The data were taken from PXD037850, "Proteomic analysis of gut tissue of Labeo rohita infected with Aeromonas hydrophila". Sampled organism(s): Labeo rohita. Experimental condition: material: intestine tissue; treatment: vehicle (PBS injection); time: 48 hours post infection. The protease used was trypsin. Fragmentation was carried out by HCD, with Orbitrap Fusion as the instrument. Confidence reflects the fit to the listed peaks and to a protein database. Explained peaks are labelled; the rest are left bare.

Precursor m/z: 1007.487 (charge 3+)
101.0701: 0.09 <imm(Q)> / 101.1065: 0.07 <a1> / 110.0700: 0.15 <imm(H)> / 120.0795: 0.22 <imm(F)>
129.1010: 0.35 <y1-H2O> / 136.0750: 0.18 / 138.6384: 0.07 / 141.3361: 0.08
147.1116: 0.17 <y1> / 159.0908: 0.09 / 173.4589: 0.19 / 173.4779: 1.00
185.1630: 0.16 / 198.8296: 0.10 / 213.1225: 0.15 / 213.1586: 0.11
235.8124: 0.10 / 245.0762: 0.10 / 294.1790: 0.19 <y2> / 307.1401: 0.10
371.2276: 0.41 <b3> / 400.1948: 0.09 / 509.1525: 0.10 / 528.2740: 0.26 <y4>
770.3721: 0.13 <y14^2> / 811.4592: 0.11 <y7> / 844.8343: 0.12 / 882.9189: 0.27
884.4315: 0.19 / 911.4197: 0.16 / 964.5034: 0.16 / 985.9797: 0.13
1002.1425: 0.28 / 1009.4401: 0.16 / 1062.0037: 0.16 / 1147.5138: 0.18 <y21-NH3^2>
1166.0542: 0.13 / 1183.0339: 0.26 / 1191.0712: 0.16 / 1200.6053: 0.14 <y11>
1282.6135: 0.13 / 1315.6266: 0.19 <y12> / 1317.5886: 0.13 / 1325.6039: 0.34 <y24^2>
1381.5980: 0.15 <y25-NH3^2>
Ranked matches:
* KIEPELQDDAEVNSHDSSTNGLISFFK | 90%
Modifications: none; Calculated mass: 3019.4411 Da; Bonds covered: 8 of 26; Measured neutral mass: 3019.439 Da